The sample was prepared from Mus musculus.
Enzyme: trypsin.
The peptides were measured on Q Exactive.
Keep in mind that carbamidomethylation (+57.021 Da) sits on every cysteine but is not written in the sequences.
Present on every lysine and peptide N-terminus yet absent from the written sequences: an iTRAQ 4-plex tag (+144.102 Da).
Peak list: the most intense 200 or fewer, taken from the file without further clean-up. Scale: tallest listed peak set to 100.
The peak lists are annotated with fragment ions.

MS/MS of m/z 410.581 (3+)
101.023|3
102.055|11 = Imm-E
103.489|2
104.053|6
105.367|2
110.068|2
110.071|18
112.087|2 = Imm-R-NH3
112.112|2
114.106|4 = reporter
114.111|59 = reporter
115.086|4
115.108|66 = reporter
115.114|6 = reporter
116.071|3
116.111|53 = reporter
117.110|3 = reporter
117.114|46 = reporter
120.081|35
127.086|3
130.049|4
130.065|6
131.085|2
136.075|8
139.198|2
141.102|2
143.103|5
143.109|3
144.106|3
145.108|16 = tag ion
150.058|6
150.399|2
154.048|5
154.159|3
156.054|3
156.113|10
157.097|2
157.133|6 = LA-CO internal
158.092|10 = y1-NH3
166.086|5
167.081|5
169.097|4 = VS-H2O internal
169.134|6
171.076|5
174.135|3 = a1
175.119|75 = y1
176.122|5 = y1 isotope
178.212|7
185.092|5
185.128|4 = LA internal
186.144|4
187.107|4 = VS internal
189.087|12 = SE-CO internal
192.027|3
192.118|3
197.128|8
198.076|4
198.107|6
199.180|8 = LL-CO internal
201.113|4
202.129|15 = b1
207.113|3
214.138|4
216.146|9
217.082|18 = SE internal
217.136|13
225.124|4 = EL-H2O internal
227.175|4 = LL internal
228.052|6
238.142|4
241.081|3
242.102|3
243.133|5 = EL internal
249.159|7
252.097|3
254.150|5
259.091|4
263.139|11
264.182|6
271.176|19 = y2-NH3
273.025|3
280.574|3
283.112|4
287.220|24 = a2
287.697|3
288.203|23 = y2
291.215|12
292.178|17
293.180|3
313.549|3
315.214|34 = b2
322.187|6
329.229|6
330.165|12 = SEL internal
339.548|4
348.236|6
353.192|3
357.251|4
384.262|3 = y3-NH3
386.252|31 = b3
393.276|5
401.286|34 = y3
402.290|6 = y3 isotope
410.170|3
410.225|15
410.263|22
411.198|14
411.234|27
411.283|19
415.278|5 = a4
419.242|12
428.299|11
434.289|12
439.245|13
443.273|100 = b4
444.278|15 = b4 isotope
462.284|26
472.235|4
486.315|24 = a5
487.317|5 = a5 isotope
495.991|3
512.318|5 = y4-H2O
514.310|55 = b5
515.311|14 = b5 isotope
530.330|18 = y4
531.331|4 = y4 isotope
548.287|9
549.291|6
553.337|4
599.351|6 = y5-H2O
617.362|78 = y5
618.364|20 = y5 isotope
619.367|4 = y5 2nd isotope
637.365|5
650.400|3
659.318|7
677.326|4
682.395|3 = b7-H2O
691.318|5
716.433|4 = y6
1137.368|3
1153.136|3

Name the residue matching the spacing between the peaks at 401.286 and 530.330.
The observed gap, 129.044, agrees with the residue mass of glutamate (E), 129.043.

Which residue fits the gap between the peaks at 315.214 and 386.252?
A difference of 71.038 is observed; it matches alanine (A), residue mass 71.037.

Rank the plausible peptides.
- GLAGAVSELLR (99%)

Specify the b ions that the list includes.
b1, b2, b3, b4 and b5.

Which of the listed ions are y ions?
y1, y2, y3, y4, y5 and y6.

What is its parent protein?
Talin-1 (Tln1, P26039), residues 614 to 624.